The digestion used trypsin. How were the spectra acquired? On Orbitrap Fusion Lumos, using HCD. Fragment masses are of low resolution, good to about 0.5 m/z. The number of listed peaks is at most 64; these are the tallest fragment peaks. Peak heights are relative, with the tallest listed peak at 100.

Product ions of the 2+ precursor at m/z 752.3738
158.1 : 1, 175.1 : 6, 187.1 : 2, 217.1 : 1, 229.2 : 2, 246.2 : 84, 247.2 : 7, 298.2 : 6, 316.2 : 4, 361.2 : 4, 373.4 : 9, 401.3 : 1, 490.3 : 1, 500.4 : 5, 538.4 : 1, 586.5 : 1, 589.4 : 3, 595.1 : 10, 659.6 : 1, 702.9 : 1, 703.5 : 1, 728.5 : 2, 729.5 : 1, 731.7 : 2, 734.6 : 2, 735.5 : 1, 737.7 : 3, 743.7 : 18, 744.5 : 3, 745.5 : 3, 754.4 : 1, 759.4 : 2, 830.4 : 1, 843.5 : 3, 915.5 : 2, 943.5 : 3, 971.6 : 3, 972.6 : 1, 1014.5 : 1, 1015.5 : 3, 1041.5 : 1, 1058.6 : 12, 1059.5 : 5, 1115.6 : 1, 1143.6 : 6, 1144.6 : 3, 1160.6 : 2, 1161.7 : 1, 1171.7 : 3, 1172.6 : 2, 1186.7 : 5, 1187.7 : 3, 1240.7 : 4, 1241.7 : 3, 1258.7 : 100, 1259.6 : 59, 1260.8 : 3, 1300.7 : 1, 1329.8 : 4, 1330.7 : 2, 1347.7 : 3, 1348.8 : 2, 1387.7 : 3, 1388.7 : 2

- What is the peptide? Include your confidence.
  VSEISQDRVEDAR
Reliability: confident, 99%

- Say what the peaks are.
  1258.7 (b11) | 246.2 (y2) | 1259.6 (b11 iso1) | 743.7 (prec-H2O++) | 1058.6 (y9-NH3) | 595.1 (y10++) | 373.4 (y6++) | 1143.6 (b10) | 175.1 (y1) | 298.2 (b3-H2O) | 1059.5 (y9-NH3 iso1) | 316.2 (b3) | 361.2 (y3) | 1240.7 (b11-H2O) | 1329.8 (b12) | 1171.7 (y10-NH3) | 843.5 (y7-NH3) | 745.5 (y6) | 1144.6 (b10 iso1) | 589.4 (y5) | 971.6 (y8-NH3) | 1387.7 (y12-NH3) | 229.2 (y2-NH3) | 187.1 (b2) | 1330.7 (b12 iso1) | 915.5 (b8) | 1388.7 (y12-NH3 iso1) | 759.4 (b7) | 1172.6 (y10-NH3 iso1) | 972.6 (y8-NH3 iso1) | 1014.5 (b9)